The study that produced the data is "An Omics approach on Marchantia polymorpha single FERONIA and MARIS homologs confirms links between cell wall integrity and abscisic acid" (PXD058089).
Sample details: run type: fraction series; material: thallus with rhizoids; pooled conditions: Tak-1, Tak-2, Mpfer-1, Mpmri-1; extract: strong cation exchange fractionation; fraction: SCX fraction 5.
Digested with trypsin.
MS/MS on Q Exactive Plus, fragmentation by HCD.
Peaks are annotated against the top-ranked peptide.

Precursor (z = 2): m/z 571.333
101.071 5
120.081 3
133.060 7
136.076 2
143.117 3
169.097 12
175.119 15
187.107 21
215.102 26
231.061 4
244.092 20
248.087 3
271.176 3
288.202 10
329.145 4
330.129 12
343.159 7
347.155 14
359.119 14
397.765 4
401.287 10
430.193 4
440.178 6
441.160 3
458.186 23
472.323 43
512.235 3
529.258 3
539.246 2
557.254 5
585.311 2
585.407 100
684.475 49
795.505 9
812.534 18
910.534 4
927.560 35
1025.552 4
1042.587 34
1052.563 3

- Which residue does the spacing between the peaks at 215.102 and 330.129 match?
  It works out to 115.027, which fits aspartate (D) (residue mass 115.027).

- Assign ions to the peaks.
  175.119: y1 +R | 288.202: y2 +L | 401.287: y3 +L | 472.323: y4 +A | 585.407: y5 +I | 684.475: y6 +V | 812.534: y7 +Q | 927.560: y8 +D | 1042.587: y9 +D | 215.102: b2 +VD | 330.129: b3 +D | 458.186: b4 +Q | 557.254: b5 +V | 271.176: y2-NH3 | 795.505: y7-NH3 | 910.534: y8-NH3 | 1025.552: y9-NH3 | 440.178: b4-H2O | 441.160: b4-NH3 | 539.246: b5-H2O | 187.107: a2 | 430.193: a4 | 529.258: a5 | 231.061: internal-DD | 244.092: internal-DQ | 343.159: internal-DQV | 359.119: internal-DDQ | 101.071: immonium Q

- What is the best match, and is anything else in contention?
  VDDQVIALLR (firm, 99%)

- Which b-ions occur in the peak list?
  b2, b3, b4 and b5.

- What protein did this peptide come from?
  Germin-like protein (MARPO_0008s0175, A0A2R6XMU5), residues 192 to 201.

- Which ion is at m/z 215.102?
  m/z 215.102 is labelled b2, which refers to the first 2 residues (VD), charge 1+.